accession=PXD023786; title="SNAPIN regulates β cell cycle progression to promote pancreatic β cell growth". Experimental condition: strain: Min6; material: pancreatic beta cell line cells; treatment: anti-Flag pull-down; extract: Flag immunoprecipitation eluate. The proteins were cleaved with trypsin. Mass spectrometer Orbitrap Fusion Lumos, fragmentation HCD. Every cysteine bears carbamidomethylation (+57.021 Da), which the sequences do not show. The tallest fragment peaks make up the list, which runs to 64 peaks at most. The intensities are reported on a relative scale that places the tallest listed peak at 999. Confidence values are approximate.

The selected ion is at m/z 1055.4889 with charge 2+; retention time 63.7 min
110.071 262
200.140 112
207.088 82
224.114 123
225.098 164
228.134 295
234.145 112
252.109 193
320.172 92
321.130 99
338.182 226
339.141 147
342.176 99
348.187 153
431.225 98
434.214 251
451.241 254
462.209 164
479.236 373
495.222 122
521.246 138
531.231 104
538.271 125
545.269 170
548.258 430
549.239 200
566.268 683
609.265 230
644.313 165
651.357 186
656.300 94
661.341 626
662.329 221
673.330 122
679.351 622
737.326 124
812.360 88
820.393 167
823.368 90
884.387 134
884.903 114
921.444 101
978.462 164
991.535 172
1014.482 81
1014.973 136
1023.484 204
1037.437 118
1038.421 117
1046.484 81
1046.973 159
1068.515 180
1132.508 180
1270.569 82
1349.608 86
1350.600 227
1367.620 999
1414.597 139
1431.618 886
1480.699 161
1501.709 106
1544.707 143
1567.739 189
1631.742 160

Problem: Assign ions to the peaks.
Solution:
  234.145 y(2)+ +SK
  348.187 y(3)+ +N
  495.222 y(4)+ +M[Oxidation]
  609.265 y(5)+ +N
  737.326 y(6)+ +Q
  884.387 y(7)+ +F
  1132.508 y(9)+ +FT
  1431.618 y(12)+ +PSD
  1544.707 y(13)+ +L
  1631.742 y(14)+ +S
  884.903 y(15)++ +H
  228.134 b(2)+ +NL
  342.176 b(3)+ +N
  479.236 b(4)+ +H
  566.268 b(5)+ +S
  679.351 b(6)+ +L
  978.462 b(9)+ +PSD
  1501.709 b(13)+
  431.225 y(4)-CH4SO+
  545.269 y(5)-CH4SO+
  673.330 y(6)-CH4SO+
  820.393 y(7)-CH4SO+
  921.444 y(8)-CH4SO+
  1068.515 y(9)-CH4SO+
  1270.569 y(11)-CH4SO+
  1367.620 y(12)-CH4SO+
  1414.597 y(12)-NH3+
  1480.699 y(13)-CH4SO+
  1567.739 y(14)-CH4SO+
  462.209 b(4)-NH3+
  548.258 b(5)-H2O+
  549.239 b(5)-NH3+
  661.341 b(6)-H2O+
  662.329 b(6)-NH3+
  200.140 a(2)+
  451.241 a(4)+
  538.271 a(5)+
  651.357 a(6)+
  1023.484 parent-CH4SO++
  1046.484 parent-H2O++
  1046.973 parent-NH3++
  207.088 internal HS-H2O
  224.114 internal NH-CO
  225.098 internal HS
  252.109 internal NH
  320.172 internal HSL-H2O
  321.130 internal NHS-H2O
  338.182 internal HSL
  339.141 internal NHS
  110.071 immonium H

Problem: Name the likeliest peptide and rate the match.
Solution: NLNHSLPSDFTFQNM[Oxidation]NSK
Estimated confidence: 0.99
Runners-up: n/a

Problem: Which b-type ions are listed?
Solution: b2, b3, b4, b5, b6, b9 and b13.

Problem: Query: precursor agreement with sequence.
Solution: Calculation gives m/z 1055.4866, hence an error of +2.2 ppm.